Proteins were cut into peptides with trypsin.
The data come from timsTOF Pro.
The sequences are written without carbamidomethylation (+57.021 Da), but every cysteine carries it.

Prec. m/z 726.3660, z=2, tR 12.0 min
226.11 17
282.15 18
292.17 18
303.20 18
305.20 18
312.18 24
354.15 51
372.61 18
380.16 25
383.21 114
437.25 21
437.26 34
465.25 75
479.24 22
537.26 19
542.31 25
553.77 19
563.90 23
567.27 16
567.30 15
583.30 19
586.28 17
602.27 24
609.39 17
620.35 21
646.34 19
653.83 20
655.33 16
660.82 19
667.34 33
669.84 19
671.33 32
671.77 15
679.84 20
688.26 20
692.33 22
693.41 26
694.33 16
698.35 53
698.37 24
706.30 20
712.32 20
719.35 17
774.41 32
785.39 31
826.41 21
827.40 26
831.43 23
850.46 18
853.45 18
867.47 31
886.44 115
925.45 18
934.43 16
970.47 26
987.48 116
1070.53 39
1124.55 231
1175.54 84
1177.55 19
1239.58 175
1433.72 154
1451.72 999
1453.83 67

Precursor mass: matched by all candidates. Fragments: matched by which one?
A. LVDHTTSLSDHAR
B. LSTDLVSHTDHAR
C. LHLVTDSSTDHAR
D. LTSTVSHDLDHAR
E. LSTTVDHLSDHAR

A
Series b and y, matched ions: 10 for A, 2 for B, 2 for C, 1 for D and 3 for E.

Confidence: 99%
Annotation: y3 (383.21); a4 (437.25); b4 (465.25); y10-H2O++ (553.77); y5-H2O (567.27); y12-H2O++ (660.82); b6 (667.34); y6 (698.35); y7 (785.39); b8 (867.47); y8 (886.44); y9-NH3 (970.47); y9 (987.48); y10 (1124.55); y11 (1239.58); p (1451.72)